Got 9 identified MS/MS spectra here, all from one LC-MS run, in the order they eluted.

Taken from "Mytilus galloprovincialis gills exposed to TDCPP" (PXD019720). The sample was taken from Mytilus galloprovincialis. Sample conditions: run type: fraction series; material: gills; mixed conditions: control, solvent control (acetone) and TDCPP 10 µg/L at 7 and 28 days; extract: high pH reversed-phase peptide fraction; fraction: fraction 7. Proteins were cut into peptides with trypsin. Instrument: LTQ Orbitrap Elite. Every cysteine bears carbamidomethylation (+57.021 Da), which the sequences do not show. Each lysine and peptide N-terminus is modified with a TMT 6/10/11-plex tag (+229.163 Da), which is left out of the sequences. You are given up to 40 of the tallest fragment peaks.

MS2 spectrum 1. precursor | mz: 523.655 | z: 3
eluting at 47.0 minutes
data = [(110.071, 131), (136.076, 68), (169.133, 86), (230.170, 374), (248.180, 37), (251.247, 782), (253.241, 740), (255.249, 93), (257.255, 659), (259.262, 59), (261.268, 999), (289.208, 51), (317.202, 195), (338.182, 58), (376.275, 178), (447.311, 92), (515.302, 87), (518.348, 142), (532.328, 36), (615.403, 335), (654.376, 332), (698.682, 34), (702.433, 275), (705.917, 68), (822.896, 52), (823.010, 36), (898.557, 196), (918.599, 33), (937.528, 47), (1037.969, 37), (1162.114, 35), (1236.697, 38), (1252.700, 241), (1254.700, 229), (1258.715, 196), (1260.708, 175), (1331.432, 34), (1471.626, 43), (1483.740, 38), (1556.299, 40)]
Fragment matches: 230.17 (tag ion), 289.21 (a1+), 317.20 (b1+), 376.28 (y1+), 447.31 (y2+), 515.30 (b3+), 518.35 (y3+), 615.40 (y4+), 654.38 (b4-NH3+), 702.43 (y5+), 898.56 (y7+), 937.53 (b7-NH3+)
Rank 1: SPTRPVSPAAK
Estimated probability: 99%
Other candidates: none found
Modified residues: only the fixed ones | Molecular formula: C64[13C]8H123N17[15N]2O19 | Calculated mass: 1567.9452 Da | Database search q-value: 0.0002 | Source protein: Antigen KI-67 (MGAL_10B066930, A0A8B6CXX8) | Precursor neutral mass: 1567.943 Da | Residues the ladder does not order: P2-T3, P5-V6

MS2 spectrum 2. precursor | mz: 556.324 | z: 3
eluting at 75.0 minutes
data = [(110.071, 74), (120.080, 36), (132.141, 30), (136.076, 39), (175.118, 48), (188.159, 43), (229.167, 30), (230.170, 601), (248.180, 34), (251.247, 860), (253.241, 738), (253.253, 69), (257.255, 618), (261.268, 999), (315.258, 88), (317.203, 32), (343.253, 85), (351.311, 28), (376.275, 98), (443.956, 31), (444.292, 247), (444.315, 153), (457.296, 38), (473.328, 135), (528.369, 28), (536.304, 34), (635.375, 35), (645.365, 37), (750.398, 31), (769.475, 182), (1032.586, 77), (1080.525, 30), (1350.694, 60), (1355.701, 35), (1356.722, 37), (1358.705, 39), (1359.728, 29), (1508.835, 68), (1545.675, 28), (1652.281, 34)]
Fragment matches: 230.17 (tag ion), 376.28 (y1+), 536.30 (y2+), 635.38 (y3+), 750.40 (y4+), 1032.59 (b5+), 1080.53 (y7+)
Rank 1: KGCIDVCK
Estimated probability: 90%
Other candidates: none found
Modified residues: only the fixed ones | Molecular formula: C63[13C]12H130N15[15N]3O19S2 | Calculated mass: 1665.9515 Da | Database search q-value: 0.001 | Source protein: Dynein heavy chain, axonemal (MGAL_10B002920, A0A8B6BVQ6) | Precursor neutral mass: 1665.950 Da | Residues the ladder does not order: G2-I4

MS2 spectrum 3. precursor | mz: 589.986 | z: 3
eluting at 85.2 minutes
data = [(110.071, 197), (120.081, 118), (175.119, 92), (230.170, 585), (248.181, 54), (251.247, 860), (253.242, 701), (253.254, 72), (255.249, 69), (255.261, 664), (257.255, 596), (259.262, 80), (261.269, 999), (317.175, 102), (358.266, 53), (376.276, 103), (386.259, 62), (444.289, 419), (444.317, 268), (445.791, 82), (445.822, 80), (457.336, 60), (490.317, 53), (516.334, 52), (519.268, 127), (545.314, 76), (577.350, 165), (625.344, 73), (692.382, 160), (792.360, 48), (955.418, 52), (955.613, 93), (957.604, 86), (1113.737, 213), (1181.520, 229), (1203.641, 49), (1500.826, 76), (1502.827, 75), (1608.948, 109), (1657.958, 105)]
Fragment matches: 175.12 (y1+), 230.17 (tag ion), 519.27 (y4+), 625.34 (b7++), 792.36 (y7+), 955.42 (y8+), 1181.52 (y10+)
Rank 1: KPEYSADSWAR
Estimated probability: 90%
Other candidates: none found
Modified residues: only the fixed ones | Molecular formula: C74[13C]8H124N18[15N]2O23 | Calculated mass: 1766.9357 Da | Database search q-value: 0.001 | Source protein: Cilia- and flagella-associated protein 97 (MGAL_10B037556, A0A8B6G465) | Precursor neutral mass: 1766.936 Da | Residues the ladder does not order: P2-E3, S5-D7, S8-A10

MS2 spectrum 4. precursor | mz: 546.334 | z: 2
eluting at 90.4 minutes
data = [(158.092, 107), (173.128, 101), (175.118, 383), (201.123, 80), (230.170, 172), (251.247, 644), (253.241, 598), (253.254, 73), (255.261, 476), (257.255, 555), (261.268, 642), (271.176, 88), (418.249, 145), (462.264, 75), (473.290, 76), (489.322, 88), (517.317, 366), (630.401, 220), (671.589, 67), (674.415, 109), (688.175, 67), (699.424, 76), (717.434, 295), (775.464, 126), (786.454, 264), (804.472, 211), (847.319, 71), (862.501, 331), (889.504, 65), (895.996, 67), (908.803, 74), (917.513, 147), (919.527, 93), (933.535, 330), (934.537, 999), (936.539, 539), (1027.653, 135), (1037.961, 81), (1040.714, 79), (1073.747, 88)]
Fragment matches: 158.09 (y1-NH3+), 175.12 (y1+), 230.17 (tag ion), 271.18 (y2-NH3+), 418.25 (b2+), 462.26 (y4+), 489.32 (a3+), 517.32 (b3+), 630.40 (b4+), 674.42 (y6+), 699.42 (b5-H2O+), 717.43 (b5+), 775.46 (y7+), 786.45 (b6-H2O+), 804.47 (b6+)
Rank 1: STVLSSLR
Estimated probability: 98%
Other candidates: none found
Modified residues: only the fixed ones | Molecular formula: C44[13C]4H87N12[15N]O15 | Calculated mass: 1090.6549 Da | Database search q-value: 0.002 | Precursor neutral mass: 1090.653 Da | Residues the ladder does not order: none

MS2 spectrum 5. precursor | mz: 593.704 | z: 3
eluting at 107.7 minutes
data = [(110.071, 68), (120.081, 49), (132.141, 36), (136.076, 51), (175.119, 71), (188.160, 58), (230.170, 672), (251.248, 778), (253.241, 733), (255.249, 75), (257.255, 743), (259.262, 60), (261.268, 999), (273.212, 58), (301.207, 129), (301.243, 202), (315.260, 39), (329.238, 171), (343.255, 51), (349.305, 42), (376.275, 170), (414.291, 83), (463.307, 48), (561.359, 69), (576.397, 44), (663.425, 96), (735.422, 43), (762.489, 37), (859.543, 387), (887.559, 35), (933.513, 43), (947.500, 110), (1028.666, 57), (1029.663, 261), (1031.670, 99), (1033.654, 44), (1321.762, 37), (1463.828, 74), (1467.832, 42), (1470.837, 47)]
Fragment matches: 120.08 (immonium F), 230.17 (tag ion), 273.21 (a1+), 301.21 (b1+), 376.28 (y1+), 414.29 (b2+), 561.36 (b3+), 735.42 (b5+), 947.50 (b7+)
Rank 1: ALFSSPDVKK
Estimated probability: 90%
Other candidates: none found
Modified residues: only the fixed ones | Molecular formula: C74[13C]12H142N15[15N]3O21 | Calculated mass: 1778.0911 Da | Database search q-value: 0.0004 | Source protein: DRBM domain-containing protein (MGAL_10B036641, A0A8B6D977) | Precursor neutral mass: 1778.090 Da | Residues the ladder does not order: P6-D7, V8-K9

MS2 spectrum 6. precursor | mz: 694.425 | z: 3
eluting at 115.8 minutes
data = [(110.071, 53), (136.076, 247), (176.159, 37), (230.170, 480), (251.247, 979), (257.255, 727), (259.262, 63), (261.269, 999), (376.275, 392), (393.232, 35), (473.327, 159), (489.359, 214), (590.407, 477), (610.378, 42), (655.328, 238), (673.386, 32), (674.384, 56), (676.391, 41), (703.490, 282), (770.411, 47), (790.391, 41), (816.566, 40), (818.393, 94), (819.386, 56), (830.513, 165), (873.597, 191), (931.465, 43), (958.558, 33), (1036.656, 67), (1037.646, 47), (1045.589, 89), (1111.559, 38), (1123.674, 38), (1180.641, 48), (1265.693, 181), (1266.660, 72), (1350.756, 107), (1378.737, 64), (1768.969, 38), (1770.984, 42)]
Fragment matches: 136.08 (immonium Y), 230.17 (tag ion), 376.28 (y1+), 489.36 (y2+), 590.41 (y3+), 703.49 (y4+), 816.57 (y5+), 830.51 (b3+), 873.60 (y6+), 1036.66 (y7+), 1045.59 (b5+), 1265.69 (b7+)
Rank 1: KQDQSYGLITIK
Estimated probability: 99%
Other candidates: none found
Modified residues: only the fixed ones | Molecular formula: C86[13C]12H164N19[15N]3O26 | Calculated mass: 2080.2501 Da | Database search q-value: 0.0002 | Source protein: SH3 domain-containing protein (MGAL_10B073607, A0A8B6HA24) | Precursor neutral mass: 2080.253 Da | Residues the ladder does not order: K1-D3, Q4-S5

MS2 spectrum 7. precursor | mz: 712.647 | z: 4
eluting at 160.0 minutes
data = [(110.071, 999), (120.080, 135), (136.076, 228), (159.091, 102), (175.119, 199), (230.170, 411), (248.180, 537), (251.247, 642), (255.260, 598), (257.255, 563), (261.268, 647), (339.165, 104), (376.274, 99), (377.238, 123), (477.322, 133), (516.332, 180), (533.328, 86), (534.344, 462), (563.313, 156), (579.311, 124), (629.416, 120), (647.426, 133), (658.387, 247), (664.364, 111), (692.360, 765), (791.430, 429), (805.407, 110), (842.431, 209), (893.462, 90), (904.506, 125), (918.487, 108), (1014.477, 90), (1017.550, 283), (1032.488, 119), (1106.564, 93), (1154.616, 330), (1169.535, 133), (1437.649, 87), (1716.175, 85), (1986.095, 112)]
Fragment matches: 110.07 (immonium H), 136.08 (immonium Y), 159.09 (immonium W), 230.17 (tag ion), 376.27 (y1+), 477.32 (y2+), 516.33 (y3-H2O+), 534.34 (y3+), 579.31 (b2+), 629.42 (y4-H2O+), 647.43 (y4+), 805.41 (b4+), 918.49 (b5+), 1017.55 (b6+), 1154.62 (b7+)
Rank 1: WYPEIVHHCPDTPIILIGTK
Estimated probability: 90%
Other candidates: none found
Modified residues: only the fixed ones | Molecular formula: C128[13C]8H209N29[15N]2O33S | Calculated mass: 2846.5559 Da | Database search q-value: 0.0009 | Source protein: Ras-related C3 botulinum toxin substrate 1 (MGAL_10B040948, A0A8B6CHU5) | Precursor neutral mass: 2846.559 Da | Residues the ladder does not order: W1-Y2, P3-E4, H8-L16

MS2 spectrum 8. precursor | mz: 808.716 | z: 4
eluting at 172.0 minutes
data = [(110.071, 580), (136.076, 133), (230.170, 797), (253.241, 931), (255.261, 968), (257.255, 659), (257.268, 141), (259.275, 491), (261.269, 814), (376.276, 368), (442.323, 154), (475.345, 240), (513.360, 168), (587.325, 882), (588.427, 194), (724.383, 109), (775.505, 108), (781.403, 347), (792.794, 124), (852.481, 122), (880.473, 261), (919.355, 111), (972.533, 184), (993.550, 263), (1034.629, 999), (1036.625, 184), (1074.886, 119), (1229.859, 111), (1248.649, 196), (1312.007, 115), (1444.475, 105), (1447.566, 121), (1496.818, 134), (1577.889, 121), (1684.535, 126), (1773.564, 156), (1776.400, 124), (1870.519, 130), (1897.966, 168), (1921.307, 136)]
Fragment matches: 110.07 (immonium H), 136.08 (immonium Y), 230.17 (tag ion), 376.28 (y1+), 475.35 (y2+), 587.33 (b3+), 588.43 (y3+), 724.38 (b4+), 781.40 (b5+), 852.48 (a6+), 880.47 (b6+), 993.55 (b7+), 1034.63 (y6+)
Rank 1: ELDHGVLIVGYGVDGSKPYWIVK
Estimated probability: 90%
Other candidates: none found
Modified residues: only the fixed ones | Molecular formula: C144[13C]12H242N31[15N]3O39 | Calculated mass: 3230.8312 Da | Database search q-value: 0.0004 | Source protein: Cathepsin F (MGAL_10B019007, A0A8B6GN74) | Precursor neutral mass: 3230.835 Da | Residues the ladder does not order: E1-D3, I8-K17, P18-W20

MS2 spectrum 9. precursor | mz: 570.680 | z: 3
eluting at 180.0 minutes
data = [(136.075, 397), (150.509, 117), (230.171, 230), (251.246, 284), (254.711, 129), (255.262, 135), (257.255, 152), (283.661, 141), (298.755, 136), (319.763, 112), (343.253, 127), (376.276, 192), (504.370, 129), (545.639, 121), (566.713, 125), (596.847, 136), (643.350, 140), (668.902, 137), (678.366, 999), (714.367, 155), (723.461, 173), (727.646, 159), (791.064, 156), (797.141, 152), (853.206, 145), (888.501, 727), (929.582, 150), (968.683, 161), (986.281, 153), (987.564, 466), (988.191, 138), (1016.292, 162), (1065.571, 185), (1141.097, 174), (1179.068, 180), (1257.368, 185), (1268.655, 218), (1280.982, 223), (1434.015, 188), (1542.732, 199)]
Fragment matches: 136.08 (immonium Y), 230.17 (tag ion), 376.28 (y1+), 678.37 (b4+), 723.46 (y4+), 888.50 (b6+), 987.56 (b7+)
Rank 1: ETFAPIVYALK
Estimated probability: 90%
Other candidates: none found
Modified residues: only the fixed ones | Molecular formula: C77[13C]8H134N14[15N]2O20 | Calculated mass: 1709.0169 Da | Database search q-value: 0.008 | Source protein: aldehyde dehydrogenase (NAD(+)) (MGAL_10B008825, A0A8B6G8I1) | Precursor neutral mass: 1709.018 Da | Residues the ladder does not order: E1-A4, P5-I6, Y8-L10